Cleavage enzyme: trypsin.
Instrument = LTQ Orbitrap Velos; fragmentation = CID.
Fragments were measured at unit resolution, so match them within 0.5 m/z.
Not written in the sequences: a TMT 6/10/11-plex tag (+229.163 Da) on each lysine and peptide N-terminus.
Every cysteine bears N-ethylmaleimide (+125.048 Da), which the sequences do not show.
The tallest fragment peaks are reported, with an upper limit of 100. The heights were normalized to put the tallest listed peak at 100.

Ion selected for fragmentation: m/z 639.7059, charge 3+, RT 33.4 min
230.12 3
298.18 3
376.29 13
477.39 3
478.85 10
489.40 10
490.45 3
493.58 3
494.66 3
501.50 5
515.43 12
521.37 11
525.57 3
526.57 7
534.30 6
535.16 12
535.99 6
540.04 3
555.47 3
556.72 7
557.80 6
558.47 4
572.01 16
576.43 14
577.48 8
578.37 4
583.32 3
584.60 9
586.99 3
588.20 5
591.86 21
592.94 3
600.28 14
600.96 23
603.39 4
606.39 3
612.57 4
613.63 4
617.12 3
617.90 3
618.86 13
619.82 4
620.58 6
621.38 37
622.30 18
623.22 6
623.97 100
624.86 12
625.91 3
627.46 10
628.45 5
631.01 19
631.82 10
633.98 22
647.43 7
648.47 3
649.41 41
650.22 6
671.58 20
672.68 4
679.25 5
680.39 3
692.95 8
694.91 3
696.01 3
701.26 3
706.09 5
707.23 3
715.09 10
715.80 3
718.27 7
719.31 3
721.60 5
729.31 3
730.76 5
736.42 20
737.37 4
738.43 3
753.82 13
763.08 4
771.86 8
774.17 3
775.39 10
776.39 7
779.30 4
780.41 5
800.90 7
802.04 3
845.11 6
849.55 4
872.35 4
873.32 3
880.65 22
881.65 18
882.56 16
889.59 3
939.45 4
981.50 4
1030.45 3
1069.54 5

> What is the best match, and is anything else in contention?
RWEEAQLGAASLK
Chance of being right: 0.99

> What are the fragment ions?
y1 (376.29); y2 (489.40); y2 M+1 (490.45); b6²⁺ (515.43); b7²⁺ (572.01); y3 (576.43); p-H2O³⁺ (633.98); y4 (647.43); y4 M+1 (648.47); b10²⁺ (671.58); b11²⁺ (715.09); b12²⁺ (771.86); y6 (775.39)

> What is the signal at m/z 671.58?
m/z 671.58: b10²⁺, the first 10 residues (RWEEAQLGAA), charge 2+.

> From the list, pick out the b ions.
b6, b7, b10, b11 and b12.

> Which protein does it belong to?
Pre-mRNA-splicing factor ATP-dependent RNA helicase DHX16 (Dhx16, Q921Y1), residues 331 to 343; number of other genes with the same peptide: 1.

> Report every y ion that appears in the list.
y1, y2, y3, y4 and y6.